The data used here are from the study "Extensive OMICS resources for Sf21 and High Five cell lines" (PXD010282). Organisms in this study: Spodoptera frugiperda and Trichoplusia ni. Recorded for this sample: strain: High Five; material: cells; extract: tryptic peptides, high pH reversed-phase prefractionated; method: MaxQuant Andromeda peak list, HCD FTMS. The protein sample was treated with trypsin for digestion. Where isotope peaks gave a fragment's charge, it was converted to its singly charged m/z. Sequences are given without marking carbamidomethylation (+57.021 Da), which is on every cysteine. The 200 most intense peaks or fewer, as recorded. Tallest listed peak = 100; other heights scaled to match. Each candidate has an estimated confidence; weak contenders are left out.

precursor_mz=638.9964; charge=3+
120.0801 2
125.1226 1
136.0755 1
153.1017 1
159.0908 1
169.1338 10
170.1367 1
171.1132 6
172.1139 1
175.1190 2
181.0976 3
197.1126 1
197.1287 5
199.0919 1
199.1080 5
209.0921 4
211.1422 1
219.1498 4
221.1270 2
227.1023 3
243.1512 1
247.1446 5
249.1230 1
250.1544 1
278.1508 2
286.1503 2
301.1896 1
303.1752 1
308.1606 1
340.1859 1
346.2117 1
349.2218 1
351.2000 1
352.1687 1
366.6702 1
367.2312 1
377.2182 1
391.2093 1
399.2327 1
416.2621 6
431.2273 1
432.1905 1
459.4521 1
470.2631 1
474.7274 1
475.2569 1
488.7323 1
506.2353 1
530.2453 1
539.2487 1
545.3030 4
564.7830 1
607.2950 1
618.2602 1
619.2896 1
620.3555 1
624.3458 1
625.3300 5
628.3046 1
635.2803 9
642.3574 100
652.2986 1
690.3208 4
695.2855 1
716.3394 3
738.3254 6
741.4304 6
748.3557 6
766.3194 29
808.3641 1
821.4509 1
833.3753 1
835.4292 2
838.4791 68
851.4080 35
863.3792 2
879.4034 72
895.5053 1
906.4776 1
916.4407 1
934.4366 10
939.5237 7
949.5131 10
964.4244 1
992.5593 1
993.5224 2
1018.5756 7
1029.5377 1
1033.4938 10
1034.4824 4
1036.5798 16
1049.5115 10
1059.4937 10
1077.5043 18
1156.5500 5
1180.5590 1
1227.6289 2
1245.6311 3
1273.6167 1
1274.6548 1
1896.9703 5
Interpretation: AYRDEMLPTPVPEIQR (confidence 99%)
Monoisotopic mass: 1913.9669 Da | Error: +0.2 ppm | Backbone bonds with an ion: 13 of 15 | Observed mass: 1913.967 Da | Stretches of unproven order: A1-R3
Ion assignments: 136.0755 is Y immonium, 169.1338 is internal PV-CO, 170.1367 is internal PV-CO 13C, 171.1132 is internal PT-CO, 175.1190 is y1+, 181.0976 is internal PT-H2O, 197.1287 is internal PV, 199.1080 is internal PT, 209.0921 is internal PE-H2O, 211.1422 is internal LP, 227.1023 is internal PE, 286.1503 is y2-NH3+, 303.1752 is y2+, 340.1859 is internal PEI, 391.2093 is b3+, 399.2327 is y3-NH3+, 416.2621 is y3+, 470.2631 is y8++, 488.7323 is b8++, 506.2353 is b4+, 530.2453 is b9-H2O++, 545.3030 is y4+, 624.3458 is y5-H2O+, 625.3300 is y5-NH3+, 628.3046 is b11-H2O++, 635.2803 is b5+, 642.3574 is y5+, 738.3254 is a6+, 741.4304 is y6+, 766.3194 is b6+, 821.4509 is y7-NH3+, 838.4791 is y7+, 851.4080 is a7+, 879.4034 is b7+, 939.5237 is y8+, 1018.5756 is y9-H2O+, 1036.5798 is y9+, 1049.5115 is a9+, 1059.4937 is b9-H2O+, 1077.5043 is b9+, 1156.5500 is b10-H2O+, 1245.6311 is a11+, 1273.6167 is b11+